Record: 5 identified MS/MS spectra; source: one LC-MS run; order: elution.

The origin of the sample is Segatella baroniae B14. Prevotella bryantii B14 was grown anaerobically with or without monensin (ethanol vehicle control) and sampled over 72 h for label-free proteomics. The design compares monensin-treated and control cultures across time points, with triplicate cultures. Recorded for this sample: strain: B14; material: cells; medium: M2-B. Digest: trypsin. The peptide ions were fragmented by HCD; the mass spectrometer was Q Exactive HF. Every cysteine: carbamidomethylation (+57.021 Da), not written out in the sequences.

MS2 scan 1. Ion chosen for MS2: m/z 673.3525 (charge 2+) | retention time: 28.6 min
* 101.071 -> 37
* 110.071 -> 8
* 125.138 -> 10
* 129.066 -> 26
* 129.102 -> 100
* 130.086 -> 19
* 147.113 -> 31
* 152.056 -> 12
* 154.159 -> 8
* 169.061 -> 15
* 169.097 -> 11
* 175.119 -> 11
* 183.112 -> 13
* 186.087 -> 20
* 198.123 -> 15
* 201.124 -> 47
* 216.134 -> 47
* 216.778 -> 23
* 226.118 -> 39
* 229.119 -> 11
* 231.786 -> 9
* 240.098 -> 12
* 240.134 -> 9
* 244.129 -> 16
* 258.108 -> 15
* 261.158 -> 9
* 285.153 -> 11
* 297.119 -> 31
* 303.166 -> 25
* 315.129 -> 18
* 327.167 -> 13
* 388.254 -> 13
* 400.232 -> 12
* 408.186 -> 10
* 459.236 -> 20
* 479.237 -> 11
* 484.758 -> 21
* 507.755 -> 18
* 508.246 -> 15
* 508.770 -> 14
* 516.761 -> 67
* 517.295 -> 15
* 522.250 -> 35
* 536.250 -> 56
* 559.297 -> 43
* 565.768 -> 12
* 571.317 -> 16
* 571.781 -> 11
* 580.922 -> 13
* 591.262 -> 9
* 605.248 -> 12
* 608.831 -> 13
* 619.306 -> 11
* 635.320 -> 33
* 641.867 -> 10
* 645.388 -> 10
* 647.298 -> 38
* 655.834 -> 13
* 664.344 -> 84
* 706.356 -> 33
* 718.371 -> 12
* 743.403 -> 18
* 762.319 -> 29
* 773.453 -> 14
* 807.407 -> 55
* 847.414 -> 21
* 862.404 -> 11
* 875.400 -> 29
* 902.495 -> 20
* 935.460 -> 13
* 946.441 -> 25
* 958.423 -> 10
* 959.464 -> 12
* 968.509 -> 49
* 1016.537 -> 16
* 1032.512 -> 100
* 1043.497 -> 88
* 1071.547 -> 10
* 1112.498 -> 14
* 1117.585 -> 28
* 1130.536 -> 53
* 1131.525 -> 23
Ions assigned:
ion	m/z
y1	147.113
y3	388.254
y4	517.295
y5	645.388
y6	773.453
y7	902.495
y8	1016.537
y8++	508.770
y9	1117.585
y9++	559.297
y10++	608.831
b2	229.119
y1-H2O	129.102
y1-NH3	130.086
a2	201.124
precursor-H2O++	664.344
immonium Q	101.071
Rank 1: EVTNEQKEQLK, probability 0.99
Bond coverage: 9 of 10
Species: Segatella baroniae
Probably co-isolated: EGQPQTAVGAM(ox)NK, 2+, precursor 673.82. Ions: y2 261.158, b3 315.129, y5 536.250, y6 635.320, y7 706.356, y8 807.407, y9 935.460, y10 1032.512

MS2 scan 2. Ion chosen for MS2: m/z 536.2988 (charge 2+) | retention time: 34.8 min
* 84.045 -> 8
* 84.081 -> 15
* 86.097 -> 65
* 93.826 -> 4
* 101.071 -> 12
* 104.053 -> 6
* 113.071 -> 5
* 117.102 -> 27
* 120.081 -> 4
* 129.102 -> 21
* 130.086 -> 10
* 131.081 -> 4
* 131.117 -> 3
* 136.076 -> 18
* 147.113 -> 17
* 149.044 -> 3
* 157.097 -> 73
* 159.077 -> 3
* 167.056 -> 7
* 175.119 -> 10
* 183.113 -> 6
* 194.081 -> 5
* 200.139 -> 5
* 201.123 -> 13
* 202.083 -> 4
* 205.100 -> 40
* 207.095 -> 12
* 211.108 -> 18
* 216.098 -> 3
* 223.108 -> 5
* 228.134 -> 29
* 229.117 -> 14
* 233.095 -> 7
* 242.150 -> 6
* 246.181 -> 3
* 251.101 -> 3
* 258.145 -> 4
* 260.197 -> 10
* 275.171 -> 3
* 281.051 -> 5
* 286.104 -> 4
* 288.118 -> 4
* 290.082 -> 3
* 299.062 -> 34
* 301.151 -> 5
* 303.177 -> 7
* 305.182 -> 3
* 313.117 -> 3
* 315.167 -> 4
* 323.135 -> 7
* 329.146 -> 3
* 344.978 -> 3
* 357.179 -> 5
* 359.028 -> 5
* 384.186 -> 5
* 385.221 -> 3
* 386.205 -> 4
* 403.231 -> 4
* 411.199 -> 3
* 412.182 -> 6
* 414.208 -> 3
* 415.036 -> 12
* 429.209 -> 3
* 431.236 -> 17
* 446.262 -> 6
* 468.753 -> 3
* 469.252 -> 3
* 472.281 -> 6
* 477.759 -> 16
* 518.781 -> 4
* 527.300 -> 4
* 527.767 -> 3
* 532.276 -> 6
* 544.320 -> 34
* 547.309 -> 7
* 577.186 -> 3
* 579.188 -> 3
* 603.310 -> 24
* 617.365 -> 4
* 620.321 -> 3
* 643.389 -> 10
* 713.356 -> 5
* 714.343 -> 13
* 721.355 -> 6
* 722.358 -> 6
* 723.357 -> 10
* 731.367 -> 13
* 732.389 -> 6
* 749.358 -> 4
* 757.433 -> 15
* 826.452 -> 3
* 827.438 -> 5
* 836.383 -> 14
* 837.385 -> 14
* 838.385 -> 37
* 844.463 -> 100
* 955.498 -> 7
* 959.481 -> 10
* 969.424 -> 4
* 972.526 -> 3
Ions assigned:
ion	m/z
y1	175.119
y2	303.177
y3	431.236
y4	544.320
y5	643.389
y6	757.433
y7	844.463
y8	972.526
b2	228.134
b3	315.167
b4	429.209
y3-NH3	414.208
y7-H2O	826.452
y7-NH3	827.438
y8-NH3	955.498
y8-H2O++	477.759
b2-NH3	211.108
b4-H2O	411.199
b4-NH3	412.182
a2	200.139
int(SNV)	301.151
immonium Q-NH3	84.045
immonium L/I	86.097
immonium Q	101.071
Rank 1: VQSNVLQQR, probability 0.99
Bond coverage: 8 of 8
Species: Segatella baroniae
Probably co-isolated: IDIQAEQQK, 2+, precursor 536.78. Ions: y1 147.113, b2 229.117, y2 275.171, y3 403.231, y4 532.276, y5 603.310, y6 731.367, y8 959.481

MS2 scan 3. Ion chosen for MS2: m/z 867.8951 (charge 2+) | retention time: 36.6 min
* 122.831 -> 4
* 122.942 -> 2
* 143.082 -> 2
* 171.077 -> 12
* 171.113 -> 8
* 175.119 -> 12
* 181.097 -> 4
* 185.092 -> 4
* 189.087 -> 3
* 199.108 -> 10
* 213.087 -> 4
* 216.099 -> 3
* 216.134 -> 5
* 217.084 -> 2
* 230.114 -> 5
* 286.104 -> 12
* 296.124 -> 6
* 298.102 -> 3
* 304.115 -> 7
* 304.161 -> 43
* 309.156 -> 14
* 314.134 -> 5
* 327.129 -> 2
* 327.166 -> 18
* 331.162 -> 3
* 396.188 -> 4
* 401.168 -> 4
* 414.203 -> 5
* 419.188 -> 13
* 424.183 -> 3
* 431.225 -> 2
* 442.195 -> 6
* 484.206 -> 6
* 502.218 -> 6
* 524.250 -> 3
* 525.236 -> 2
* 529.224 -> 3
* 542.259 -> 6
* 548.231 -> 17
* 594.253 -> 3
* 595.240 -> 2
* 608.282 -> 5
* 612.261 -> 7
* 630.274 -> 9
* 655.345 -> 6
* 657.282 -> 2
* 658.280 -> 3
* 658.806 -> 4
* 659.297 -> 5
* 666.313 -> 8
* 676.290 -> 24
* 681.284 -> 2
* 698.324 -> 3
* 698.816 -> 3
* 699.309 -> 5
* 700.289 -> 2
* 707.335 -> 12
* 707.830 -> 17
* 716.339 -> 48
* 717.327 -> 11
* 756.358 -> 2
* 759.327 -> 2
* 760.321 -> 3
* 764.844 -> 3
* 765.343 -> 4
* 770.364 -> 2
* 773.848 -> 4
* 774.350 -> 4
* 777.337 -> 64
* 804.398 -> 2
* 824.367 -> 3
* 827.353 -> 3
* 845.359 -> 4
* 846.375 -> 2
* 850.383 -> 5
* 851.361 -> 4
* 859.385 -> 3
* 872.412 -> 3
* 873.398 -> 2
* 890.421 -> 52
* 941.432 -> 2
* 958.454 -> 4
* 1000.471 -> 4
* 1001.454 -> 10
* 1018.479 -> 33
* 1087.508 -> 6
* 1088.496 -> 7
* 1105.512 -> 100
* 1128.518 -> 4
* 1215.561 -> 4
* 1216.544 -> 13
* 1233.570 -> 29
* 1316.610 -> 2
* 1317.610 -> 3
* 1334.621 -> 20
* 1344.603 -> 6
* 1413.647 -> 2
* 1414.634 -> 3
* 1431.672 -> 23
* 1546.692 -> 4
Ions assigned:
ion	m/z
y1	175.119
y2	304.161
y3	419.188
y4	548.231
y5	676.290
y6	777.337
y7	890.421
y8	1018.479
y9	1105.512
y10	1233.570
y11	1334.621
y12	1431.672
y12++	716.339
y13	1546.692
y13++	773.848
b2	189.087
b3	304.115
b4	401.168
b5	502.218
b6	630.274
b8	845.359
b9	958.454
y5-H2O	658.280
y6-H2O	759.327
y7-H2O	872.412
y7-NH3	873.398
y8-H2O	1000.471
y8-NH3	1001.454
y9-H2O	1087.508
y9-NH3	1088.496
y10-H2O	1215.561
y10-NH3	1216.544
y10-H2O++	608.282
y11-H2O++	658.806
y11-NH3++	659.297
y12-H2O	1413.647
y12-NH3	1414.634
y12-H2O++	707.335
y12-NH3++	707.830
y13-H2O++	764.844
y13-NH3++	765.343
b2-H2O	171.077
b3-H2O	286.104
b5-H2O	484.206
b6-H2O	612.261
b8-H2O	827.353
precursor-NH3++	859.385
int(PT-CO)	171.113
int(PT-H2O)	181.097
int(DP-CO)	185.092
int(PT)	199.108
int(DP)	213.087
int(QS)	216.099
int(TD)	217.084
int(TQ)	230.114
int(TDP-H2O)	296.124
int(PTQ-H2O)	309.156
int(TDP)	314.134
int(PTQ)	327.166
int(DPTQ)	442.195
int(PTQSQ)	542.259
int(PTQSQL)	655.345
y13++ M+1	774.350
Rank 1: STDPTQSQLTQEDER, probability 0.99
Bond coverage: 13 of 14
Species: Segatella baroniae

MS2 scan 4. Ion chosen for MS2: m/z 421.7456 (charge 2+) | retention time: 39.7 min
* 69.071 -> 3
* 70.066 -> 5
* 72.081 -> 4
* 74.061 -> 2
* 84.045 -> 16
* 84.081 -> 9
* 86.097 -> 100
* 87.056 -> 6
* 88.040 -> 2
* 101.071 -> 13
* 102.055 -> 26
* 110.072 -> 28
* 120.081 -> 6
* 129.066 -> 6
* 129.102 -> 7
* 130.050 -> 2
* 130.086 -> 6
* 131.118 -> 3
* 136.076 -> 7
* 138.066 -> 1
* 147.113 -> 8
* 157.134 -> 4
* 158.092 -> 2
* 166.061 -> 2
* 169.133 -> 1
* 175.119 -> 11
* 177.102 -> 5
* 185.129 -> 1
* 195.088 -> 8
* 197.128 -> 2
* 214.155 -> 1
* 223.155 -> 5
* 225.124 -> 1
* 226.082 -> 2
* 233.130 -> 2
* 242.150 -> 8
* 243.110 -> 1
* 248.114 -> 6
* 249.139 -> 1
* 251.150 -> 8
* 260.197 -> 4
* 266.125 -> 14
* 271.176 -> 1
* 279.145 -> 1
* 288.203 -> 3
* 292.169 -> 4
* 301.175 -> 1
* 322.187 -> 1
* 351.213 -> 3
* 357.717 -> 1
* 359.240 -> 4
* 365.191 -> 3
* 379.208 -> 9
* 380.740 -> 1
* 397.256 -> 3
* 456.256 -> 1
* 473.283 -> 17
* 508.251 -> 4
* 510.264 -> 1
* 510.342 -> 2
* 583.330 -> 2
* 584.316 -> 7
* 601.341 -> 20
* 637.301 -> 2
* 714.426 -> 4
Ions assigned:
ion	m/z
y1	175.119
y2	288.203
y3	359.240
y4	473.283
y5	601.341
y5++	301.175
y6	714.426
y6++	357.717
b2	129.066
b3	242.150
y1-NH3	158.092
y2-NH3	271.176
y4-NH3	456.256
y5-NH3	584.316
a2	101.071
a3	214.155
int(AI-CO)	157.134
int(AI)	185.129
int(QN)	243.110
immonium Q-NH3	84.045
immonium L/I	86.097
immonium N	87.056
Rank 1: GAIQNALR, probability 0.99
Bond coverage: 6 of 7
Species: Segatella baroniae
Probably co-isolated: HGALEENIHIK, 3+, precursor 420.89. Ions: y1 147.113, b2 195.088, y2 260.197, b3 266.125, b4 379.208, y3 397.256, b5 508.251, y4 510.342

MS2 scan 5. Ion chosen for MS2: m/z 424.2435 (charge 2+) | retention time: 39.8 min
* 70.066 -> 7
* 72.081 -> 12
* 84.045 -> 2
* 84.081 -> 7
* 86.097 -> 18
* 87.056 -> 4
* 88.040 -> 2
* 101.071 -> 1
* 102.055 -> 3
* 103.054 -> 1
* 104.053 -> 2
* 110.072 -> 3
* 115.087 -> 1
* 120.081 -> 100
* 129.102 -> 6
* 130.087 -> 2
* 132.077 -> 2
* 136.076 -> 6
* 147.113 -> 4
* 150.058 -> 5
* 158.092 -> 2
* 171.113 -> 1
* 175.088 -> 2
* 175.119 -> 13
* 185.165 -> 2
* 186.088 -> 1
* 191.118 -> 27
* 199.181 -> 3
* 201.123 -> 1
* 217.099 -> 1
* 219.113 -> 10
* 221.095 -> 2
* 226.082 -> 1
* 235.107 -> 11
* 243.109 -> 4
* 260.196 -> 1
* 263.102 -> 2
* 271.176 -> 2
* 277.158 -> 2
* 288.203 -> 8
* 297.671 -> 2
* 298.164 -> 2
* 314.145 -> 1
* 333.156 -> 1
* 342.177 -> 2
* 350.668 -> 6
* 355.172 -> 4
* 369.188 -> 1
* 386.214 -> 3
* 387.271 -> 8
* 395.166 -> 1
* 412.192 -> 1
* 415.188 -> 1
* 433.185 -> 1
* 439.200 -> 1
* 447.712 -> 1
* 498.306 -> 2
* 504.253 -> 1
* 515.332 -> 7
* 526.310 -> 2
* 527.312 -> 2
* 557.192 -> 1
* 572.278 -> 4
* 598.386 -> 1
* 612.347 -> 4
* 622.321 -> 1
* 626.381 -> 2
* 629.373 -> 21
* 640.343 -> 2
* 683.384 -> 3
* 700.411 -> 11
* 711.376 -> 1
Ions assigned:
ion	m/z
y1	175.119
y2	288.203
y3	387.271
y4	515.332
y5	629.373
y6	700.411
b2	219.113
b3	333.156
y1-NH3	158.092
y2-NH3	271.176
y4-NH3	498.306
y5-NH3	612.347
y6-NH3	683.384
a2	191.118
int(AN)	186.088
int(NQ)	243.109
int(ANQ)	314.145
int(NQV)	342.177
immonium V	72.081
immonium Q-NH3	84.045
immonium L/I	86.097
immonium N	87.056
immonium Q	101.071
immonium F	120.081
Rank 1: FANQVIR, probability 0.99
Bond coverage: 6 of 6
Species: Segatella baroniae